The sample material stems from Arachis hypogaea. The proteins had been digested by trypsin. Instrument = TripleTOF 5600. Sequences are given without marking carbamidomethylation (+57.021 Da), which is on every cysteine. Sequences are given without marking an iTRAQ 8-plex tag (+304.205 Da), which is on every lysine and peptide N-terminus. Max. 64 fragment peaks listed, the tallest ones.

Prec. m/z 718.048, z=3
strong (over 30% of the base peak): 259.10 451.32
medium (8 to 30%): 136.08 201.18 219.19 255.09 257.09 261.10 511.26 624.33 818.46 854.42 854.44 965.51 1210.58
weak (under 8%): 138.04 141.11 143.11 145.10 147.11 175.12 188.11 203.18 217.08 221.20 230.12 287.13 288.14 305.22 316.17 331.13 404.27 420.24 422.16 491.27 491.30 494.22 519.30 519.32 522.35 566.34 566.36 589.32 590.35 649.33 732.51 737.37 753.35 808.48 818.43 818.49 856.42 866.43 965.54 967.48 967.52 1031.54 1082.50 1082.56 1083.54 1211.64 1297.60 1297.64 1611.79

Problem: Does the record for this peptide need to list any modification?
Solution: No, nothing to report.

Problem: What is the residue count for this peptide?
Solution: Residue count: 13.

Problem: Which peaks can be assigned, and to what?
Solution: 136.08 = Imm-Y, 305.22 = whole tag, 451.32 = y1, 519.30 = b2, 566.34 = y2, 590.35 = b3, 808.48 = y4, 818.46 = b5, 866.43 = y12-NH3 2+, 965.54 = b6, 1211.64 = b8-H2O

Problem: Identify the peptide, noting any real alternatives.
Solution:
1. VDAIDFYTDEIDK - almost certain, 98%

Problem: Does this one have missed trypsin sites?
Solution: Count: 0.

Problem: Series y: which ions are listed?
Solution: y1, y2 and y4.

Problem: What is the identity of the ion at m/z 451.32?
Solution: m/z 451.32: y1, the last residue (K), charge 1+.

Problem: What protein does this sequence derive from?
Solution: Calcium permeable stress-gated cation channel (Ahy_B07g088322, A0A444YE55), residues 349 to 361; the same sequence is also encoded elsewhere (other genes: 1).